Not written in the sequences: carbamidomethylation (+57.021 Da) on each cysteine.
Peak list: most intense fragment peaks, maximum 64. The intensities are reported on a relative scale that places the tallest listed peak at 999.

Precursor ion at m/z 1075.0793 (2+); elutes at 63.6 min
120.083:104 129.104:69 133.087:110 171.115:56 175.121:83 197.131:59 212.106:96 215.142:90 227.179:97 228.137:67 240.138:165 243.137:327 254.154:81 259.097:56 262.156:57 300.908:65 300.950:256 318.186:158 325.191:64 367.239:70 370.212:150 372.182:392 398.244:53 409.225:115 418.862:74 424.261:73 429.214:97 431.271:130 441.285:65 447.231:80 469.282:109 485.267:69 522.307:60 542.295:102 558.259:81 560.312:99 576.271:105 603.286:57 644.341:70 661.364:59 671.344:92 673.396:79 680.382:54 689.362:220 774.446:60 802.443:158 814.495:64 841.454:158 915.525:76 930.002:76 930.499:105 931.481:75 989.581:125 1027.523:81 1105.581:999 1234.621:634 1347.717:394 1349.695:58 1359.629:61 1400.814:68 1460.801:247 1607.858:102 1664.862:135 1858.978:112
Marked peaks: 175.121 y1 | 262.156 y2 | 409.225 y3 | 522.307 y4 | 680.382 y6 | 1105.581 y10 | 1234.621 y11 | 1347.717 y12 | 1460.801 y13 | 1607.858 y14 | 1664.862 y15 | 243.137 b2 | 372.182 b3 | 485.267 b4 | 542.295 b5 | 689.362 b6 | 802.443 b7 | 915.525 b8 | 671.344 b6-H2O | 215.142 a2 | 661.364 a6 | 774.446 a7 | 171.115 internal IG | 227.179 internal LI | 259.097 internal EE | 318.186 internal IGF | 431.271 internal IGFL | 447.231 internal EIGF | 120.083 immonium F
Likeliest peptide: LEEIGFLIEPAEQSAIFSR
Posterior probability: 0.99
Lower-ranked matches: none
Mods: none; Elemental formula: C98H153N23O31; Theoretical neutral mass: 2148.1103 Da; Mass error: +15.7 ppm; Backbone bonds with an ion: 13 of 18; From protein: 2-isopropylmalate synthase (leuA, A0A2X0RJE6); Taxon: Brochothrix thermosphacta; Neutral mass: 2148.144 Da; Order taken from the database: L1-E2, P10-Q13, S14-A15

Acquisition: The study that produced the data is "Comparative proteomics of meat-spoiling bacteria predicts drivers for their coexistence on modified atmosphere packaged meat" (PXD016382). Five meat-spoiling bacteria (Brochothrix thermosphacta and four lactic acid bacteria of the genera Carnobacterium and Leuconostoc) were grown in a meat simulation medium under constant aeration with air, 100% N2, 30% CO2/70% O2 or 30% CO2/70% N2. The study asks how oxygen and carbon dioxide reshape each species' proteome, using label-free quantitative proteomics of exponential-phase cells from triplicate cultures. Recorded for this sample: material: bacterial cells; medium: meat simulation medium; time: exponential growth phase. Enzyme used for proteolysis: trypsin. Spectra from Q Exactive HF-X, fragmentation method HCD.